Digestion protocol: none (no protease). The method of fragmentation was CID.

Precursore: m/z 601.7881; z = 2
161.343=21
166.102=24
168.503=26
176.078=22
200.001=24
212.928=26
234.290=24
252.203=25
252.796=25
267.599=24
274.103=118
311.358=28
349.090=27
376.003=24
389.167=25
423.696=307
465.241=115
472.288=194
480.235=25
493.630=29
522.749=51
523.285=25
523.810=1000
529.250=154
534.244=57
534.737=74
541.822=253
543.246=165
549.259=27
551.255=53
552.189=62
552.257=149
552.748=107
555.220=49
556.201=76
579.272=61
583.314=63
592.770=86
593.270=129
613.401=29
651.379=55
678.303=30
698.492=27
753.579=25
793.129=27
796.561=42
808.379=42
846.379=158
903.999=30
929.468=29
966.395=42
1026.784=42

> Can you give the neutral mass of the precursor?
The neutral mass is 1201.562 Da, from (m/z − 1.00728) × 2.

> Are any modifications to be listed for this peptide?
No, nothing to report.

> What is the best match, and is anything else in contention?
#1 TGDYDKKNYV, 99%

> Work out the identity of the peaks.
b3 274.103, y7^2 465.241, y8^2 522.749, y4 523.285, b9-18^2 534.244, b9-17^2 534.737, b9^2 543.246, y9^2 551.255, b5 552.189, prec-17^2 593.270, y5 651.379, b7 808.379, y7 929.468

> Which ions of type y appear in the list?
y4, y5, y7, y8 and y9.